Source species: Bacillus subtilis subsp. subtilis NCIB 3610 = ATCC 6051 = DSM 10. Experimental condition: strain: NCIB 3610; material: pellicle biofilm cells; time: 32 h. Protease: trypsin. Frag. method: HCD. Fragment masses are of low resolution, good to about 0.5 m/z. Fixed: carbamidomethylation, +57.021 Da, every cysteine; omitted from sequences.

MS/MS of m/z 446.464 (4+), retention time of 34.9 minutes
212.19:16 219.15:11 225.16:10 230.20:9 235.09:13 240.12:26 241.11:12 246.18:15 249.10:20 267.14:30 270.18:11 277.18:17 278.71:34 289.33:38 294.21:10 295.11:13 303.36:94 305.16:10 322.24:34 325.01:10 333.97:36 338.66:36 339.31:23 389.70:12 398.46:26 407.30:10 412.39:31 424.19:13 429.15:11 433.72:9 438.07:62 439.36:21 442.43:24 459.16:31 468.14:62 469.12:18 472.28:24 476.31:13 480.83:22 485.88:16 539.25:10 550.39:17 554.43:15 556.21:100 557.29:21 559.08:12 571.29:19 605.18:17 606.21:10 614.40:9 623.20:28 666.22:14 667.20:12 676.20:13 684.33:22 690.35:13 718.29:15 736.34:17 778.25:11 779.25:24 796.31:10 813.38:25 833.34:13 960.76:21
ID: QEVE(-h2o)HAFFEQPHFR
Confidence: 0.70
Lower-ranked matches: QE(-h2o)VEHAFFEQPHFR [0.05]
Precursor neutral mass: 1781.827 Da
Fragment ions, taking the likeliest candidate:
mz,ion
556.21,y4
303.36,b5^2
468.14,b4
338.66,b6^2
322.24,y2
278.71,y4^2
412.39,b7^2
459.16,y3
240.12,b2-H2O
813.38,y6
480.83,y7^2
684.33,y5
557.29,y4 isotope
469.12,b4 isotope
550.39,b9^2
605.18,b5
485.88,b8^2
554.43,y8^2
676.20,b6
305.16,y2-NH3
539.25,y4-NH3
230.20,y3^2 or a2
614.40,b10^2